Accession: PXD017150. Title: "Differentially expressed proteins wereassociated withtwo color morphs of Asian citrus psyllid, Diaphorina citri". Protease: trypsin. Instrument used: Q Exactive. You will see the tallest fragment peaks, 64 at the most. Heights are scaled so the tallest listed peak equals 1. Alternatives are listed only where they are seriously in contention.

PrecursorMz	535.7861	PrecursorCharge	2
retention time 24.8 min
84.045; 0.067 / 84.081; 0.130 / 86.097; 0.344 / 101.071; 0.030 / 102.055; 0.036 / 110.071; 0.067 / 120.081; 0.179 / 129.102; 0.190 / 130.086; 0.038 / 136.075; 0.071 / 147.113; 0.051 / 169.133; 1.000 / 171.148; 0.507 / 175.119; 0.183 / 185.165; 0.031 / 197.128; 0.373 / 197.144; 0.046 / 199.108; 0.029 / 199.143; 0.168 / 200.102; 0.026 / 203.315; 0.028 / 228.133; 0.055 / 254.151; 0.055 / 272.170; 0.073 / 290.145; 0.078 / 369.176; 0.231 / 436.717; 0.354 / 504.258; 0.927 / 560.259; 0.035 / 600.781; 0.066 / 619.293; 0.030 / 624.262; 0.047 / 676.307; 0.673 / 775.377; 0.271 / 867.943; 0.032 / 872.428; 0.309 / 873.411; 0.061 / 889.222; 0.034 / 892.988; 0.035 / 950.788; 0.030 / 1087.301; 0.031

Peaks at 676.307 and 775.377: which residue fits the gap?
Taking the difference yields 99.070, in agreement with valine (V), residue mass 99.068.

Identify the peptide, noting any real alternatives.
VVPVGDPTMR
Certainty: 99%
Lower-ranked matches: -

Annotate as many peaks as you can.
y1 (175.12), y4 (504.26), y6 (676.31), y7 (775.38), y8 (872.43), y8^2+ (436.72), b2 (199.14), a2 (171.15), internal VP-28 (169.13), internal VP (197.13), internal PT (199.11), internal PVG (254.15), internal PVGD (369.18)

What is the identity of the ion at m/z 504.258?
The ion y4 accounts for m/z 504.258: the last 4 residues (PTMR), charge 1+.

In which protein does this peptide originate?
LOW QUALITY PROTEIN: titin (LOC103524768, A0A3Q0IN52), residues 2530 to 2539.

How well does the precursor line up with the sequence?
The theoretical value, m/z 535.7868, yields a relative error of -1.3 ppm.

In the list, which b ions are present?
b2.